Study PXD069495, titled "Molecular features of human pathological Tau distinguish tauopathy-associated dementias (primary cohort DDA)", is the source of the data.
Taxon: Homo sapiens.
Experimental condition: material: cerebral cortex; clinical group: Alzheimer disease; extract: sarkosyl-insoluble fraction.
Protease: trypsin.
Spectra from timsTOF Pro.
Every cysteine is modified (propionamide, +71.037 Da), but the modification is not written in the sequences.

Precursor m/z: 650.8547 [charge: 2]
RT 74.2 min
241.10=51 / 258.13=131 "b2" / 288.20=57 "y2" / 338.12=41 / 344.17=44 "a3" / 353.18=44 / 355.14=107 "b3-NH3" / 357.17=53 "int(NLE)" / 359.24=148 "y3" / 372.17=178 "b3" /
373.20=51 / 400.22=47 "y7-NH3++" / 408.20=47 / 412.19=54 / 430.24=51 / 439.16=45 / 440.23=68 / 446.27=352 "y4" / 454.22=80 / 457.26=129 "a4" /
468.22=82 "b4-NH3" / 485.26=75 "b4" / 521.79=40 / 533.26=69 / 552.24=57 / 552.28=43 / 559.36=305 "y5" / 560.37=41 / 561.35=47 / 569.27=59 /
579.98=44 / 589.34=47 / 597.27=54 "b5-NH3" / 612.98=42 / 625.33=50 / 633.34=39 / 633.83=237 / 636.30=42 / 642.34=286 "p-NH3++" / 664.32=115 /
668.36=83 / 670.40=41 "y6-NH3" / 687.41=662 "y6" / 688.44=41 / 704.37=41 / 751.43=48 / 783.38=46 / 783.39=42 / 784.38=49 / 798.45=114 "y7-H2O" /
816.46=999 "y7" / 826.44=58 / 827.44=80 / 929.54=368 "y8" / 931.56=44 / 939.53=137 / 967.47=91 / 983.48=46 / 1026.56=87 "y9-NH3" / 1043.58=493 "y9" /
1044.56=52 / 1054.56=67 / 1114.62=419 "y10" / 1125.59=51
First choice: WANLEQLSAIR (99%)
Calculated mass: 1299.6935 Da | Mass error: +1.0 ppm | Intensity explained: 68% | Bonds covered: 9 of 10 | Neutral mass: 1299.695 Da | Cleavage: one end was not made by the enzyme | Order not shown by the fragments: I10-R11